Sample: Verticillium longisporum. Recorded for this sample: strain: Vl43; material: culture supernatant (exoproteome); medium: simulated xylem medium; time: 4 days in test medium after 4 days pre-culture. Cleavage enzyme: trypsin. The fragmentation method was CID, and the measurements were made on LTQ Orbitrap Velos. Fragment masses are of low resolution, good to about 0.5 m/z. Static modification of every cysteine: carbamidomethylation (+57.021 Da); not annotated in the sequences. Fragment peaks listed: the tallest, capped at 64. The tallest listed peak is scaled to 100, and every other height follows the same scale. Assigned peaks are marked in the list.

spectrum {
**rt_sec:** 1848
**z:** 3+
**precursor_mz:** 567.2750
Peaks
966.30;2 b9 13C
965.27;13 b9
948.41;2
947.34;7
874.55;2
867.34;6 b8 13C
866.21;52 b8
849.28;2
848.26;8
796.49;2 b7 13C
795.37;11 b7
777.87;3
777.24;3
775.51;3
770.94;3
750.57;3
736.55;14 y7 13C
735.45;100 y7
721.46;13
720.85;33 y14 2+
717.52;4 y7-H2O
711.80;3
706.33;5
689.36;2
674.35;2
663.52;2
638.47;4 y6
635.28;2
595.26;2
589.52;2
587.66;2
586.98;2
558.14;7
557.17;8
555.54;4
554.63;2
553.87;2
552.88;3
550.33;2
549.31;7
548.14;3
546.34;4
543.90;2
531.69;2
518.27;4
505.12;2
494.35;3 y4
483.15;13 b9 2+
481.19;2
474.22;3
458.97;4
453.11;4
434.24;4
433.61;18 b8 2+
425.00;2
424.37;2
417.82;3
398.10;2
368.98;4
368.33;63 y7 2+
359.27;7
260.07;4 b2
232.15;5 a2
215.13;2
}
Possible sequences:
1. CVN(+0.98)GYAEAVPGSPLHK, probability 85%
2. another sequence or form, probability 15%
Elemental formula: C74H114N20O24S
Monoisotopic mass: 1698.8036 Da
Mass error: -0.2 ppm
Share of listed intensity explained: 68%